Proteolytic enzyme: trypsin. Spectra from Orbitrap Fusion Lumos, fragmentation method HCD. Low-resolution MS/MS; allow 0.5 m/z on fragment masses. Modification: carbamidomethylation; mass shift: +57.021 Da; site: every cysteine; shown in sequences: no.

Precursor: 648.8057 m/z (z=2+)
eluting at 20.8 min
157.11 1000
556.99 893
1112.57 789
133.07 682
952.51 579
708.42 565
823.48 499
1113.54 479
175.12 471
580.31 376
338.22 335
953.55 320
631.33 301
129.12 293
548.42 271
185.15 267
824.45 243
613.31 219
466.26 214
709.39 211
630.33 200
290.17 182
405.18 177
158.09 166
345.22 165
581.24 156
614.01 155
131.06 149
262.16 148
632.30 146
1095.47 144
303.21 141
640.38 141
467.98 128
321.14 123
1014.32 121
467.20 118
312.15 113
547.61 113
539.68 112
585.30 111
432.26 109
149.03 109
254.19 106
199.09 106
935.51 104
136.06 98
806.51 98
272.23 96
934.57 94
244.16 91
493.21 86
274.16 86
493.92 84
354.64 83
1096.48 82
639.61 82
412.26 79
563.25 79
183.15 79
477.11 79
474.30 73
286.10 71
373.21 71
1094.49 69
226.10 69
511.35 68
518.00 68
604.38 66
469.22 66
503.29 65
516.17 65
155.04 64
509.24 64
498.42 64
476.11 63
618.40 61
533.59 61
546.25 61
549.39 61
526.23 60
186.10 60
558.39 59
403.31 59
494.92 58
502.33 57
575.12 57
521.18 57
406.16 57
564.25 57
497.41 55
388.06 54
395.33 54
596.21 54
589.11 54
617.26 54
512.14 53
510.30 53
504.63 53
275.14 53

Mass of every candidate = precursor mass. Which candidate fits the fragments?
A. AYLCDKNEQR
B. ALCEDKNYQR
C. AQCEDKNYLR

B - ALCEDKNYQR.

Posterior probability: 0.99
Fragment assignments: 175.12 y(1) | 303.21 y(2) | 466.26 y(3) | 580.31 y(4) | 708.42 y(5) | 354.64 y(5) 2+ | 823.48 y(6) | 412.26 y(6) 2+ | 952.51 y(7) | 1112.57 y(8) | 556.99 y(8) 2+ | 613.31 y(9) 2+ | 185.15 b(2) | 345.22 b(3) | 474.30 b(4) | 286.10 y(2)-NH3 | 563.25 y(4)-NH3 | 935.51 y(7)-NH3 | 1095.47 y(8)-NH3 | 157.11 a(2) or y(1)-H2O | 136.06 immonium Y | 581.24 y(4) isotope | 709.39 y(5) isotope | 824.45 y(6) isotope | 953.55 y(7) isotope | 1096.48 y(8)-NH3 isotope | 1113.54 y(8) isotope